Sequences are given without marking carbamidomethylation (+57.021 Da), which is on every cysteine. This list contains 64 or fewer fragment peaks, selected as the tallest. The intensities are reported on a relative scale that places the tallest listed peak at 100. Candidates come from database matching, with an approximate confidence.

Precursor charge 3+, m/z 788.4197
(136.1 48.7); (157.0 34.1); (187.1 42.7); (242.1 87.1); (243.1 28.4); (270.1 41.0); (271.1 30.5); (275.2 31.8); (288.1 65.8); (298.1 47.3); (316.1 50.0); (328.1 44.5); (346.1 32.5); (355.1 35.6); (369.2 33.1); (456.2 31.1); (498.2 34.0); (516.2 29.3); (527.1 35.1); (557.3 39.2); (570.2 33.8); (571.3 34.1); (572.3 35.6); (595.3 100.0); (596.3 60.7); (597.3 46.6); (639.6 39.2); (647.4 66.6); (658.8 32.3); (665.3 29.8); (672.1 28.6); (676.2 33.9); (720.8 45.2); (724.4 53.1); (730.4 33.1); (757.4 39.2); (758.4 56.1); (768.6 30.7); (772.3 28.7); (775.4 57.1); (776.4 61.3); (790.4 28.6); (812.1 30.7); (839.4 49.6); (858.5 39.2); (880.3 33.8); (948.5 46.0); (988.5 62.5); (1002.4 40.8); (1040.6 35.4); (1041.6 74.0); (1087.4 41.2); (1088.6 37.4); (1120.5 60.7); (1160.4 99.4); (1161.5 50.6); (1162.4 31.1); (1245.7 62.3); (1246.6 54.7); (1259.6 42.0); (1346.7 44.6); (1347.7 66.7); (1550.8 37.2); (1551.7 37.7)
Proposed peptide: AGLLEDTLGFTGTVNVQGESVKK (99%)
Molecular formula: C103H171N27O36
Theoretical neutral mass: 2362.2380 Da
Organism: Trichodesmium erythraeum
Residues whose order the peaks leave open: A1-L3, E5-L8, G9-F10, N15-V16, G18-V21
Interpreted peaks:
(136.1 48.7) unassigned; (157.0 34.1) unassigned; (187.1 42.7) unassigned; (242.1 87.1) b(3); (243.1 28.4) unassigned; (270.1 41.0) unassigned; (271.1 30.5) unassigned; (275.2 31.8) y(2); (288.1 65.8) unassigned; (298.1 47.3) unassigned; (316.1 50.0) unassigned; (328.1 44.5) unassigned; (346.1 32.5) unassigned; (355.1 35.6) b(4); (369.2 33.1) unassigned; (456.2 31.1) unassigned; (498.2 34.0) unassigned; (516.2 29.3) unassigned; (527.1 35.1) unassigned; (557.3 39.2) unassigned; (570.2 33.8) unassigned; (571.3 34.1) unassigned; (572.3 35.6) unassigned; (595.3 100.0) y(11)++; (596.3 60.7) unassigned; (597.3 46.6) unassigned; (639.6 39.2) unassigned; (647.4 66.6) y(6); (658.8 32.3) unassigned; (665.3 29.8) y(13)-NH3++ or y(13)-H2O++; (672.1 28.6) unassigned; (676.2 33.9) unassigned; (720.8 45.2) unassigned; (724.4 53.1) unassigned; (730.4 33.1) unassigned; (757.4 39.2) unassigned; (758.4 56.1) unassigned; (768.6 30.7) unassigned; (772.3 28.7) unassigned; (775.4 57.1) y(7); (776.4 61.3) unassigned; (790.4 28.6) unassigned; (812.1 30.7) unassigned; (839.4 49.6) unassigned; (858.5 39.2) unassigned; (880.3 33.8) unassigned; (948.5 46.0) unassigned; (988.5 62.5) y(9); (1002.4 40.8) unassigned; (1040.6 35.4) unassigned; (1041.6 74.0) unassigned; (1087.4 41.2) y(10); (1088.6 37.4) unassigned; (1120.5 60.7) unassigned; (1160.4 99.4) unassigned; (1161.5 50.6) unassigned; (1162.4 31.1) unassigned; (1245.7 62.3) y(12); (1246.6 54.7) y(12) 13C; (1259.6 42.0) unassigned; (1346.7 44.6) y(13); (1347.7 66.7) unassigned; (1550.8 37.2) y(15); (1551.7 37.7) y(15) 13C

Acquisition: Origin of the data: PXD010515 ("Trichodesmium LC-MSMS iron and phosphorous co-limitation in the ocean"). Sample species: Trichodesmium erythraeum IMS101. Experimental condition: strain: IMS101. The proteins were cleaved with trypsin. Instrument = Orbitrap Fusion. Fragment masses are of low resolution, good to about 0.5 m/z.